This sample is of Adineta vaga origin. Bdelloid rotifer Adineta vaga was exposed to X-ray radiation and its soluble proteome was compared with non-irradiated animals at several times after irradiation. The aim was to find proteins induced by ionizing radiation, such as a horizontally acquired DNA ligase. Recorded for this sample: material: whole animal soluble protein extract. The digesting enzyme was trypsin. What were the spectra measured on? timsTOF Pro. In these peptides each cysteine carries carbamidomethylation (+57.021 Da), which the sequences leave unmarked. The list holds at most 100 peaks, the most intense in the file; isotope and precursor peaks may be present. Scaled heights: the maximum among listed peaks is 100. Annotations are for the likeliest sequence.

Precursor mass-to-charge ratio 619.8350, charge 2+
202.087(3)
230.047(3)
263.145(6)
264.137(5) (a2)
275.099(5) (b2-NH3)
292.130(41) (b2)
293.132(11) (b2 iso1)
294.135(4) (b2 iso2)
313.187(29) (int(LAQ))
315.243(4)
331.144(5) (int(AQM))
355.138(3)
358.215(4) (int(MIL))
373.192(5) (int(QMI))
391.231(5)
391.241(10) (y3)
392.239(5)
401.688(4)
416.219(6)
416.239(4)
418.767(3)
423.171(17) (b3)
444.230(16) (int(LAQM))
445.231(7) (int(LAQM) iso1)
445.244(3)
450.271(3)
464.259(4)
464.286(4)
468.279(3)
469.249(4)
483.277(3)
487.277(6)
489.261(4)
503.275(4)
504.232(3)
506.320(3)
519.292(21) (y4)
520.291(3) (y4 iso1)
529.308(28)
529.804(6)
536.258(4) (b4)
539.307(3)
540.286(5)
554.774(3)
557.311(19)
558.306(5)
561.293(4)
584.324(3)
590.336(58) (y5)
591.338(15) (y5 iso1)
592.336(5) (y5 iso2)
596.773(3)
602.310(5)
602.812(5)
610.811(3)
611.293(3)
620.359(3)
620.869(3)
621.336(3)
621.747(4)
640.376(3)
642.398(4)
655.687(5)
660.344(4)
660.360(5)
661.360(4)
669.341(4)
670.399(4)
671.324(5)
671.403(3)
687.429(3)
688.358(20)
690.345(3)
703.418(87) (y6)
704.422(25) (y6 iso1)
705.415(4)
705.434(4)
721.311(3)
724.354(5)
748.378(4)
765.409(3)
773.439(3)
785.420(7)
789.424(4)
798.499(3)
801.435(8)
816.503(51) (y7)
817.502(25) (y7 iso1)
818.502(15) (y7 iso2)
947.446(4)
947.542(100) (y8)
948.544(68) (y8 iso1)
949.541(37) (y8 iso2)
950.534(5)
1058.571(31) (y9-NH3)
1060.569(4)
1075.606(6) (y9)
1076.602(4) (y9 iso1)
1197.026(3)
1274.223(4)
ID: YQMILAQMLK
ID confidence: almost certain
Chemical formula: C56H95N13O14S2
Calculated mass: 1237.6563 Da
Explained intensity: 68%
Precursor neutral mass: 1237.655 Da
Residues the ladder does not order: M8-K10